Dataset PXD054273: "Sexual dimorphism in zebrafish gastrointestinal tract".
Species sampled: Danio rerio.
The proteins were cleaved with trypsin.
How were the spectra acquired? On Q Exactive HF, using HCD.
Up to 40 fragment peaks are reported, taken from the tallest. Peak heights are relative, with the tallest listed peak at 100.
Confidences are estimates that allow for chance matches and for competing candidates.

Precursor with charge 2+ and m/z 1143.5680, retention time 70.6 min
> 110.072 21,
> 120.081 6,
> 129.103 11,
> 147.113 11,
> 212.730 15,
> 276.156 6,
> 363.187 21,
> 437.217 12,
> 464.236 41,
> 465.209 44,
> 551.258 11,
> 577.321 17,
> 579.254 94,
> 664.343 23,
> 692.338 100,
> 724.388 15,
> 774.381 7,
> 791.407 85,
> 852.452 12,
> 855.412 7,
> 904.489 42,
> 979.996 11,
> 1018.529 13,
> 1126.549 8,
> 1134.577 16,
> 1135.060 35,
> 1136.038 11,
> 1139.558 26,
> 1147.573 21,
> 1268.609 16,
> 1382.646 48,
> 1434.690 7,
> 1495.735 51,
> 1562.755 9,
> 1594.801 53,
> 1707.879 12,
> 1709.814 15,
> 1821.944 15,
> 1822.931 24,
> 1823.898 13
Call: [Formyl]-LGEHNIVINEGTEQFITSEK - moderate
Fragment assignments: imm. H (110.072), imm. F (120.081), y1-H2O (129.103), y1 (147.113), y2 (276.156), y3 (363.187), a4 (437.217), y4 (464.236), b4 (465.209), a5 (551.258), y5 (577.321), b5 (579.254), a6 (664.343), b6 (692.338), y6 (724.388), b7-NH3 (774.381), b7 (791.407), y7 (852.452), b15(2+) (855.412), b8 (904.489), y17(2+) (979.996), b9 (1018.529), parent-NH3(2+) (1135.060), y10 (1139.558), b10 (1147.573), y11 (1268.609), y12 (1382.646), b13 (1434.690), y13 (1495.735), b14 (1562.755), y14 (1594.801), y15 (1707.879), b15 (1709.814), y16 (1821.944)